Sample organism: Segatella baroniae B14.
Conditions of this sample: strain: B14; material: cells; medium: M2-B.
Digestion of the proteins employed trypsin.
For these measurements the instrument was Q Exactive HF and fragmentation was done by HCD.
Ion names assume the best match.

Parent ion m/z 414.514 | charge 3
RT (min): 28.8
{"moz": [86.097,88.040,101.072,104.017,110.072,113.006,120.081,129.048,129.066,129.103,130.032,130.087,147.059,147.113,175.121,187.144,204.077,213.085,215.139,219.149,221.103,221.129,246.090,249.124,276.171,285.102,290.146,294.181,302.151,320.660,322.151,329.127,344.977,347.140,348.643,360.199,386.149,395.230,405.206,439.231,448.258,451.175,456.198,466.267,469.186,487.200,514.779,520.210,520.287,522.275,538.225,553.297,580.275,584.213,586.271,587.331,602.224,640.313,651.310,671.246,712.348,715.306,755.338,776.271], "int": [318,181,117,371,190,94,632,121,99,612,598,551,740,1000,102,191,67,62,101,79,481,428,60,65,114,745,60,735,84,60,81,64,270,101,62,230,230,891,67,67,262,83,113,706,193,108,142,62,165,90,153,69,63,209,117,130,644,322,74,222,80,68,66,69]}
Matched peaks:
y1: 147.113
y3: 395.230
b2: 285.102
y2: 294.181
y4: 466.267
b5: 602.224
imm F: 120.081
y1-18: 129.103
y1-17: 130.087
b2-64: 221.103
int TF-28: 221.129
y5: 640.313
y4-18: 448.258
b3: 386.149
b5-18: 584.213
b4-18: 469.186
imm H: 110.072
imm D: 88.040
b5-64: 538.225
y2-18: 276.171
b4: 487.200
int C[+71.0371]AT: 347.140
b3-64: 322.151
b6: 776.271
y6: 755.338
int TF: 249.124
int C[+71.0371]AT-18: 329.127
y5^2+: 320.660
int C[+71.0371]A: 246.090
Assignment: M[+15.9949]HTTDC[+71.0371]ATFK 90%
Modified residues: oxidation on M1 and propionamide on C6; Calculated mass: 1240.5216 Da; Intensity explained: 65%; Bonds covered: 8 of 9; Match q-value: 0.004; Precursor neutral mass: 1240.520 Da